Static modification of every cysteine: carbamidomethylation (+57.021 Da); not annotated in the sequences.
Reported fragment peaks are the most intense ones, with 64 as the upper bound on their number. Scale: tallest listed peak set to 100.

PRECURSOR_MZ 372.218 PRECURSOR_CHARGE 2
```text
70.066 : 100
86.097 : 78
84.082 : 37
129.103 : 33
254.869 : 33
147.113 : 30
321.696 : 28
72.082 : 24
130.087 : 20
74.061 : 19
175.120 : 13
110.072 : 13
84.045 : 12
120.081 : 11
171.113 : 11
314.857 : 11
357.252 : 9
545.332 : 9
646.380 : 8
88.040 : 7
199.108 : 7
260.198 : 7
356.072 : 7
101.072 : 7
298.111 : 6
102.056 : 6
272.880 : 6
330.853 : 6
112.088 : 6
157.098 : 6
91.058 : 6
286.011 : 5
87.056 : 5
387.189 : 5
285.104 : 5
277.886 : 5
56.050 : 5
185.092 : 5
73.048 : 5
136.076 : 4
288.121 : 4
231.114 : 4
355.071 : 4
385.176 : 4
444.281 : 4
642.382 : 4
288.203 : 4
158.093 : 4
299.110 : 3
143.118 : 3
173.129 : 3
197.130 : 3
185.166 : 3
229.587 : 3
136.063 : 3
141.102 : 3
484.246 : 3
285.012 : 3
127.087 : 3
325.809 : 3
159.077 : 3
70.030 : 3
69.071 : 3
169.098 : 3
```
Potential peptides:
1) TPTSPLK | fair, 65%
2) TPTSPIK | speculative, 35%
Mass alone cannot separate the I and L versions.
Precursor neutral mass: 742.421 Da
Fragment annotation (best match):
* 70.066 = immonium P
* 74.061 = a(1)
* 84.082 = immonium K-NH3
* 86.097 = immonium L/I
* 129.103 = y(1)-H2O
* 130.087 = y(1)-NH3
* 147.113 = y(1)
* 157.098 = int. SP-CO
* 171.113 = a(2)
* 185.092 = int. SP
* 199.108 = b(2)
* 260.198 = y(2)
* 321.696 = y(6)++
* 357.252 = y(3)
* 387.189 = b(4)
* 444.281 = y(4)
* 484.246 = b(5)
* 545.332 = y(5)
* 642.382 = y(6)

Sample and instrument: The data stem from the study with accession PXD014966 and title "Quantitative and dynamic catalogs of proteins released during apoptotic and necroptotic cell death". Origin (species): Homo sapiens. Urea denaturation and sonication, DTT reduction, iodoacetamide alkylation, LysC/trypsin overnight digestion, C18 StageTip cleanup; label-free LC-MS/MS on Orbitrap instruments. Sample conditions: time: 7 h; method: label-free. Proteolysis was carried out with trypsin. The peptide ions were fragmented by HCD.